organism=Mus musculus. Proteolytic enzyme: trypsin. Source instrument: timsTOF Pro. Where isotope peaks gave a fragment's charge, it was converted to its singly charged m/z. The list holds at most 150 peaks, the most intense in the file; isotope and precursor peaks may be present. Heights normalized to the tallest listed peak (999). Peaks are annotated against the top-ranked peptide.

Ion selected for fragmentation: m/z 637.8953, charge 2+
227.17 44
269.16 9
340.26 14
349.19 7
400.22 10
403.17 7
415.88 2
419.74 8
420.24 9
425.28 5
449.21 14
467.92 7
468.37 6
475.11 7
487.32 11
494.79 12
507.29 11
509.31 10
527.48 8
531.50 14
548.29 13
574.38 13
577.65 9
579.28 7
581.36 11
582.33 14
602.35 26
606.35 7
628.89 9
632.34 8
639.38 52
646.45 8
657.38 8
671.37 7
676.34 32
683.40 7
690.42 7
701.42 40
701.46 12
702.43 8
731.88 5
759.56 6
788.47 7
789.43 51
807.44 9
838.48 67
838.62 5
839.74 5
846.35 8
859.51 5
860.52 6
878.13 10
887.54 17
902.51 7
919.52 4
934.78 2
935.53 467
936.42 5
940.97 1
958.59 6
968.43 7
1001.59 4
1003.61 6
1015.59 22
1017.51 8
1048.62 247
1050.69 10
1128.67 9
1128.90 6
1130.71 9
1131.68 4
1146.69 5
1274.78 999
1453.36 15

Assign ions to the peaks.
487.32 is y4; 602.35 is y5; 701.42 is y6; 838.48 is y7; 419.74 is y7^2; 935.53 is y8; 1048.62 is y9; 581.36 is y10^2; 227.17 is b2; 340.26 is b3; 574.38 is b5; 788.47 is b7; 887.54 is b8; 1015.59 is b9; 1128.67 is b10; 683.40 is y6-H2O; 628.89 is precursor-H2O^2; 1274.78 is precursor; 548.29 is internal-PHVDV; 676.34 is internal-PHVDVQ

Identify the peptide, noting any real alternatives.
LILPHVDVQLK
Posterior probability: 0.99

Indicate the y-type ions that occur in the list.
y4, y5, y6, y7, y8, y9 and y10.